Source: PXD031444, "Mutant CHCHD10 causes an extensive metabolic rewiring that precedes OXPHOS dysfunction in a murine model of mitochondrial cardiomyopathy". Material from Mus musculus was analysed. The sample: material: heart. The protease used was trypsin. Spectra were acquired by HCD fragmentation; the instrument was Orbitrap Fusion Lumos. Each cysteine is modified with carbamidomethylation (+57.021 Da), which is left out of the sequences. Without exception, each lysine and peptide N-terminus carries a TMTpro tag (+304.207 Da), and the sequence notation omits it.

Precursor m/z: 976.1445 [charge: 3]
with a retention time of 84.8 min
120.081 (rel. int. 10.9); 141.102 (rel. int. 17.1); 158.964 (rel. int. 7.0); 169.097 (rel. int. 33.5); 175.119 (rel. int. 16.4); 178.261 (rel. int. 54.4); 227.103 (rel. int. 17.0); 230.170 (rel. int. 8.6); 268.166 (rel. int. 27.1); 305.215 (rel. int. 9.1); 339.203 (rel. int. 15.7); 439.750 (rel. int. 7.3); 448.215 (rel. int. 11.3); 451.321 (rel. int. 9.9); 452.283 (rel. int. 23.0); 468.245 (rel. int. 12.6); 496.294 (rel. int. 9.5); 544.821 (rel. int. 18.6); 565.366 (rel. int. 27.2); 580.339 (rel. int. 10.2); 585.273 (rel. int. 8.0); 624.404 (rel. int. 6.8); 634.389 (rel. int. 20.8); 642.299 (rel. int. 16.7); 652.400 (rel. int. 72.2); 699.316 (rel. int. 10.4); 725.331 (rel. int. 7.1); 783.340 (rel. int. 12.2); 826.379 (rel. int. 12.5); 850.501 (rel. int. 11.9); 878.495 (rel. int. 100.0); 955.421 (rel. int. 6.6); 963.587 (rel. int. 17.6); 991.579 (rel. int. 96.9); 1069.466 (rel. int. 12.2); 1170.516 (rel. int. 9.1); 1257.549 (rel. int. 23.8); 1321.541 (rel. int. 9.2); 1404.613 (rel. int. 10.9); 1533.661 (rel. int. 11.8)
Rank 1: FLSPELPAVAEFSTNETM[Oxidation]GHSADR [90%]
Modifications: oxidation on M18
Formula: C121[13C]7H197N31[15N]2O43S
Monoisotopic mass: 2925.4139 Da
Share of listed intensity explained: 82%
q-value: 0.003
Source protein: Trifunctional enzyme subunit beta, mitochondrial (Hadhb, Q99JY0)
Taxon: Mus musculus
Measured neutral mass: 2925.412 Da
Order not fixed by the main ion series: P4-E5, P7-F12, S13-M18, S21-D23
Assignments:
imm F: 120.081
int(PA-CO): 141.102
int(PA): 169.097
y1+: 175.119
int(PE): 227.103
int(PAV): 268.166
tag ion: 305.215
int(PAVA): 339.203
y4+: 448.215
b1+: 452.283
int(PAVAE): 468.245
b2+: 565.366
y5+: 585.273
a3+: 624.404
b3-H2O+: 634.389
y6+: 642.299
b3+: 652.400
y7-CH4SO+: 725.331
y8-CH4SO+: 826.379
a5+: 850.501
b5+: 878.495
y9-CH4SO+: 955.421
a6+: 963.587
b6+: 991.579
y10-CH4SO+: 1069.466
y11-CH4SO+: 1170.516
y12-CH4SO+: 1257.549
y12+: 1321.541
y13-CH4SO+: 1404.613
y14-CH4SO+: 1533.661